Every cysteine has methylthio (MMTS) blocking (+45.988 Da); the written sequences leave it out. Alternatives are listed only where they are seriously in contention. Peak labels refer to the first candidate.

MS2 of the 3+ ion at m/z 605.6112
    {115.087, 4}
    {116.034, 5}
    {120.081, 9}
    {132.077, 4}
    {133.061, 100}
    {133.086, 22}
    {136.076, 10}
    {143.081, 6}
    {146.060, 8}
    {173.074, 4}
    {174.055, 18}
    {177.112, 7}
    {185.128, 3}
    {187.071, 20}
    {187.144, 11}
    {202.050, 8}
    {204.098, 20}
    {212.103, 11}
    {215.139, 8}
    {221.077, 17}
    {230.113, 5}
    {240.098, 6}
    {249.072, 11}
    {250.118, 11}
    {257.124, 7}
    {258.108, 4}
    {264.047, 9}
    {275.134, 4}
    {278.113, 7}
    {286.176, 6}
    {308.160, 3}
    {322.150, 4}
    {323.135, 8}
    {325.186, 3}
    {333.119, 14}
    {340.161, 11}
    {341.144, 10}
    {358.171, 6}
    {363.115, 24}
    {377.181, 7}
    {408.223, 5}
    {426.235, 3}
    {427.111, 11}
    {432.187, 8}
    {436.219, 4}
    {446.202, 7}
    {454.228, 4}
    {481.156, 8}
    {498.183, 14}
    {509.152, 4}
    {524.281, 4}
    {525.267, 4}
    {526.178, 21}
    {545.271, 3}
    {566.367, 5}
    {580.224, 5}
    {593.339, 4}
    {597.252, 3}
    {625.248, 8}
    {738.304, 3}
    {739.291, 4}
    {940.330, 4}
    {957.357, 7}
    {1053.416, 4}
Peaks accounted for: 115.087 = internal AA-CO, 116.034 = y1-NH3, 133.061 = y1, 136.076 = imm. Y, 143.081 = internal AA, 185.128 = internal IA, 187.071 = y2-NH3, 187.144 = internal TI-CO, 204.098 = y2, 212.103 = internal QT-H2O, 215.139 = internal TI, 221.077 = a2, 230.113 = internal QT, 249.072 = b2, 250.118 = internal NY-CO, 257.124 = y3-H2O, 258.108 = y3-NH3, 264.047 = internal CN, 275.134 = y3, 278.113 = internal NY, 286.176 = internal TIA, 333.119 = internal NW(diox), 340.161 = internal QQT-H2O, 358.171 = internal QQT, 363.115 = b3, 377.181 = internal NYV, 427.111 = internal CNY, 432.187 = internal VNW(diox), 446.202 = internal NW(diox)I, 498.183 = a4, 509.152 = b4-NH3, 526.178 = b4, 545.271 = internal VNW(diox)I, 597.252 = a5, 625.248 = b5, 739.291 = b6, 940.330 = b7-NH3, 957.357 = b7, 1053.416 = b8-NH3
Ranking: {"VCNYVNW(diox)IQQTIAAN": "90%"}
Monoisotopic mass: 1813.8127 Da
Mass error: -0.5 ppm
Cleavages seen: 9 of 14
Precursor neutral mass: 1813.812 Da
Residues whose order the peaks leave open: V1-C2, I8-I12

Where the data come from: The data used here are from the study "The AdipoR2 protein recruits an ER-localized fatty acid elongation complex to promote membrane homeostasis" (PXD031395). Species in the dataset: Caenorhabditis elegans and Homo sapiens. The sample: strain: HEK293; material: cells; extract: anti-HA immunoprecipitate; method: Q Exactive HF, HCD. Digestion: trypsin. The technique used to fragment the peptides was HCD.